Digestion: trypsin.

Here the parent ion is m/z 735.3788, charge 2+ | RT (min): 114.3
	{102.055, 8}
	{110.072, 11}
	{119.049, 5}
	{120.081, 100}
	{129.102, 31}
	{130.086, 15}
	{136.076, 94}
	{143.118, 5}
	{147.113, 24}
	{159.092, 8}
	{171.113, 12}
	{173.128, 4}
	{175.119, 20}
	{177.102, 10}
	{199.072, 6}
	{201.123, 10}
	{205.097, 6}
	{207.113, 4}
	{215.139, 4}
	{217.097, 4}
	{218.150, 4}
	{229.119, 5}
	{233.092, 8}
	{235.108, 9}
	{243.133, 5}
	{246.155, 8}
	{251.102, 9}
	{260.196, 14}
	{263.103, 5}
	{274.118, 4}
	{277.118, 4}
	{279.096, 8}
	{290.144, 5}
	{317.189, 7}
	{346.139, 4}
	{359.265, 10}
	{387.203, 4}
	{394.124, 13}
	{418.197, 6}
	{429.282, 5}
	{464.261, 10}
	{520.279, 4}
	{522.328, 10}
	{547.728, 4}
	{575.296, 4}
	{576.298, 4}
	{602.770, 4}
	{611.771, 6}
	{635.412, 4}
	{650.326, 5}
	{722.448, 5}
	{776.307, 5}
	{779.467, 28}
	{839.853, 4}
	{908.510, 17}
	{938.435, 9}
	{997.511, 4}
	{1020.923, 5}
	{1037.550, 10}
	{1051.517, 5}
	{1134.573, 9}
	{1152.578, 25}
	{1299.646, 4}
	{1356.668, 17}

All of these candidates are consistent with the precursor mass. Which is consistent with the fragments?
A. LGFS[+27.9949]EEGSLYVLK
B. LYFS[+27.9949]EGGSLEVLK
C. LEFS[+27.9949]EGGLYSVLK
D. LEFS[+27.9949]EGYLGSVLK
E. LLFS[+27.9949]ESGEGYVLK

A fits best.

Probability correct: 90%
Peak assignments:
Imm-E 102.055
Imm-F 120.081
y1-H2O 129.102
y1-NH3 130.086
Imm-Y 136.076
a2 143.118
y1 147.113
b2 171.113
internal SL-CO 173.128
internal GF-CO 177.102
internal SL 201.123
internal GF 205.097
internal FS[+27.9949]-CO 235.108
y2 260.196
internal FS[+27.9949] 263.103
y3 359.265
y4 522.328
y5 635.412
y11^2 650.326
y6 722.448
y7 779.467
y8 908.510
y9 1037.550
y10-H2O 1134.573
y10 1152.578
y11 1299.646
y12 1356.668